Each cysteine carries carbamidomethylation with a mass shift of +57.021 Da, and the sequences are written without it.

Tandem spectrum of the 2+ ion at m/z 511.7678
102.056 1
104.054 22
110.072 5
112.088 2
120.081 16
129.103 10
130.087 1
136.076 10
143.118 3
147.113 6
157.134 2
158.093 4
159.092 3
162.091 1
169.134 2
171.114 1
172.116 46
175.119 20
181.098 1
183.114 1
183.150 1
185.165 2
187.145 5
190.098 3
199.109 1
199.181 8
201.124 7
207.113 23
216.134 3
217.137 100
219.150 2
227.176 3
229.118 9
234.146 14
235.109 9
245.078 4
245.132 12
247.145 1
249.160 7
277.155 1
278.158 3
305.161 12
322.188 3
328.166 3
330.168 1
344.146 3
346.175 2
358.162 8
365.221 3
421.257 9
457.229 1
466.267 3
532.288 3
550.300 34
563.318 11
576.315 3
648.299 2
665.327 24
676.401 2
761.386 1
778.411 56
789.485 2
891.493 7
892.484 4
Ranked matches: {"MILDEVFR": "99%"}
Molecular formula: C46H75N11O13S; Matched intensity: 66%; Organism: Neurospora crassa; Measured neutral mass: 1021.521 Da
Ion assignments:
- 175.119: y1
- 322.188: y2
- 421.257: y3
- 550.300: y4
- 665.327: y5
- 778.411: y6
- 891.493: y7
- 245.132: b2
- 158.093: y1-NH3
- 305.161: y2-NH3
- 532.288: y4-H2O
- 648.299: y5-NH3
- 761.386: y6-NH3
- 217.137: a2
- 199.181: internal-IL-CO
- 201.124: internal-LD-CO
- 219.150: internal-VF-CO
- 227.176: internal-IL
- 229.118: internal-LD
- 245.078: internal-DE
- 247.145: internal-VF
- 344.146: internal-DEV
- 358.162: internal-LDE
- 457.229: internal-LDEV
- 102.056: imm. E
- 104.054: imm. M
- 112.088: imm. R-NH3
- 120.081: imm. F

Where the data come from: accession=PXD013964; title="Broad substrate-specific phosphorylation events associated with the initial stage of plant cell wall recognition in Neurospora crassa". Species: Neurospora crassa. Experimental condition: strain: FGSC 2489; genotype: wild type; medium: Vogel's salts, pre-grown on 2% sucrose; treatment: cellobiose; dose: 0.5%; time: 2 minute. Peptides were generated by digestion with trypsin. Instrument used: Q Exactive.